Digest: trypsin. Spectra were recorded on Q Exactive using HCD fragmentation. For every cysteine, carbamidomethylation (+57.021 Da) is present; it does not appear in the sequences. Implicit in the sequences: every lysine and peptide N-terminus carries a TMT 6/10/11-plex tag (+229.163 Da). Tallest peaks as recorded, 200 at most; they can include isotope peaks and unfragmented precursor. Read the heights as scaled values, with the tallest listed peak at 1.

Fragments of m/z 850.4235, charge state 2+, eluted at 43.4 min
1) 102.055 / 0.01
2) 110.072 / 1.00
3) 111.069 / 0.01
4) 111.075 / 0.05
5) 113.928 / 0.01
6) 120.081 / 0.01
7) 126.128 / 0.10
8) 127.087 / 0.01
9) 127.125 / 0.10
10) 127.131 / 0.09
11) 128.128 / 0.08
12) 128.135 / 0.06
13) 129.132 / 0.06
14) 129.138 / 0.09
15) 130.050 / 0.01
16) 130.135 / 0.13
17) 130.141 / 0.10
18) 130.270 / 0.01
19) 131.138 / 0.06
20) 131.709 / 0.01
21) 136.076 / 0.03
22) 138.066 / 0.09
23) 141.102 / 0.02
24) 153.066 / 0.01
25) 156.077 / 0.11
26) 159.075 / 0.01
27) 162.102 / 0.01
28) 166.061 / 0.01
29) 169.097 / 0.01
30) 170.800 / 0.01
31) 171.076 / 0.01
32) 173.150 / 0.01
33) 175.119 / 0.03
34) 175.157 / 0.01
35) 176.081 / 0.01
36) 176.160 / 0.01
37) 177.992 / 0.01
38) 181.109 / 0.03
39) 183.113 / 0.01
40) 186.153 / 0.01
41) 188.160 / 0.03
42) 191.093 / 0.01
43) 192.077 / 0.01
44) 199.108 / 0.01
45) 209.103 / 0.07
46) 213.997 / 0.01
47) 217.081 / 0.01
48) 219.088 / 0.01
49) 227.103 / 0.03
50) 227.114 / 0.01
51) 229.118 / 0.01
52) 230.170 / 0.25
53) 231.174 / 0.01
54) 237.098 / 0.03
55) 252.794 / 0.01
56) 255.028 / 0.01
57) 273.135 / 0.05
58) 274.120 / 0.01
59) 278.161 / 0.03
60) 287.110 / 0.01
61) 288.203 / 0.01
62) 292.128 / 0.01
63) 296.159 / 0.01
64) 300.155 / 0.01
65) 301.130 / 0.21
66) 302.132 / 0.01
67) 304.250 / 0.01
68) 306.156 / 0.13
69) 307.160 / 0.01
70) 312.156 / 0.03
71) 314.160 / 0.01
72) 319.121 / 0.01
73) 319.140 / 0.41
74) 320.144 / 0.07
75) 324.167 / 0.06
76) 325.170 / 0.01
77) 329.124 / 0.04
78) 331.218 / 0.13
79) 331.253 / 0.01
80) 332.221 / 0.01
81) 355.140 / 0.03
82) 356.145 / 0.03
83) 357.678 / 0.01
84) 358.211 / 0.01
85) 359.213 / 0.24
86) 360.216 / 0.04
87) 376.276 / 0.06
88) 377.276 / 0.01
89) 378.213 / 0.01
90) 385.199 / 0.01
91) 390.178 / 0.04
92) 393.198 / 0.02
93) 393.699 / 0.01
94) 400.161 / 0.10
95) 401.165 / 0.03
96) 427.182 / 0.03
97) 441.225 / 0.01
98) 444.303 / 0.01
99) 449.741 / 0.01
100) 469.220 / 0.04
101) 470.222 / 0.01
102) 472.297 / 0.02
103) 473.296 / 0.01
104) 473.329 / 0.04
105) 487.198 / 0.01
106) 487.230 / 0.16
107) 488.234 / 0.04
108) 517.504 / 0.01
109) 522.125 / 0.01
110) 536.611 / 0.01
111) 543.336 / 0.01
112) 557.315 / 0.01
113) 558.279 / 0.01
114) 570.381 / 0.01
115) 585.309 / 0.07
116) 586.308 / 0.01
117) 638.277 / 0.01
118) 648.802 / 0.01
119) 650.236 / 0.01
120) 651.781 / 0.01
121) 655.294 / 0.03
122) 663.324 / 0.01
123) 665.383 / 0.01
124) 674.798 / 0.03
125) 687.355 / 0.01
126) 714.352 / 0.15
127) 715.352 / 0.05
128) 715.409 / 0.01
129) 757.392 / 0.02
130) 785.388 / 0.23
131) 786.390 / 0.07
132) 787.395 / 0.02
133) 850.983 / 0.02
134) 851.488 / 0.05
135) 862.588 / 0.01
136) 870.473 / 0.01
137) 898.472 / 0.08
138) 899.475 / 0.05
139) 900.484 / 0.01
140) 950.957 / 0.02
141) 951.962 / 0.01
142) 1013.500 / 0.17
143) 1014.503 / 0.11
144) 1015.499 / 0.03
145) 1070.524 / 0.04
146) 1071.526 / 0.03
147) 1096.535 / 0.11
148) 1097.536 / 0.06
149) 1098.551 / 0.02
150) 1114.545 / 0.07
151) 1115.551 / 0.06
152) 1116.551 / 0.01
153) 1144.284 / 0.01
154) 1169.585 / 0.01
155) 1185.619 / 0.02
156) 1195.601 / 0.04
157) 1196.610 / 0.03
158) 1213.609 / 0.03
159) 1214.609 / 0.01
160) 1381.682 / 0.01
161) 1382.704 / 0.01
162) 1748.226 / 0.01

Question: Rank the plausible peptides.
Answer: EPEEALDTVPAHY (very strong)

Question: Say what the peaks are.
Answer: 319.140 is y2, 390.178 is y3, 487.230 is y4, 359.213 is b1, 585.309 is b3, 714.352 is b4, 785.388 is b5, 898.472 is b6, 1013.500 is b7, 1114.545 is b8, 1213.609 is b9, 301.130 is y2-H2O, 469.220 is y4-H2O, 1096.535 is b8-H2O, 1195.601 is b9-H2O, 331.218 is a1, 557.315 is a3, 757.392 is a5, 870.473 is a6, 1185.619 is a9, 141.102 is internal PA-CO, 169.097 is internal PA, 181.109 is internal AH-CO, 199.108 is internal PE-CO, 209.103 is internal AH, 217.081 is internal DT, 227.103 is internal PE, 229.118 is internal LD, 300.155 is internal ALD, 306.156 is internal PAH, 356.145 is internal PEE, 427.182 is internal PEEA, 655.294 is internal PEEALD, 102.055 is immonium E, 110.072 is immonium H, 136.076 is immonium Y, 230.170 is cleaved tag, 126.128 is reporter ion, 127.125 is reporter ion, 127.131 is reporter ion, 128.128 is reporter ion, 128.135 is reporter ion, 129.132 is reporter ion, 129.138 is reporter ion, 130.135 is reporter ion, 130.141 is reporter ion, 131.138 is reporter ion, 111.075 is immonium H isotope, 231.174 is cleaved tag isotope, 302.132 is y2-H2O isotope, 307.160 is internal PAH isotope, 320.144 is y2 isotope, 332.221 is a1 isotope, 360.216 is b1 isotope, 470.222 is y4-H2O isotope, 488.234 is y4 isotope, 586.308 is b3 isotope, 715.352 is b4 isotope, 786.390 is b5 isotope, 787.395 is b5 2nd isotope, 899.475 is b6 isotope, 900.484 is b6 2nd isotope, 1014.503 is b7 isotope, 1015.499 is b7 2nd isotope, 1097.536 is b8-H2O isotope, 1115.551 is b8 isotope, 1116.551 is b8 2nd isotope, 1196.610 is b9-H2O isotope, 1214.609 is b9 isotope

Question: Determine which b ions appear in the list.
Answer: b1, b3, b4, b5, b6, b7, b8 and b9.

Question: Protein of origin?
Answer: 6-phosphofructo-2-kinase/fructose-2,6-bisphosphatase 1 (Pfkfb1, P70266), residues 459 to 471.

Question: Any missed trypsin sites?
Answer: No missed sites.

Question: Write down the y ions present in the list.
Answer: y2, y3 and y4.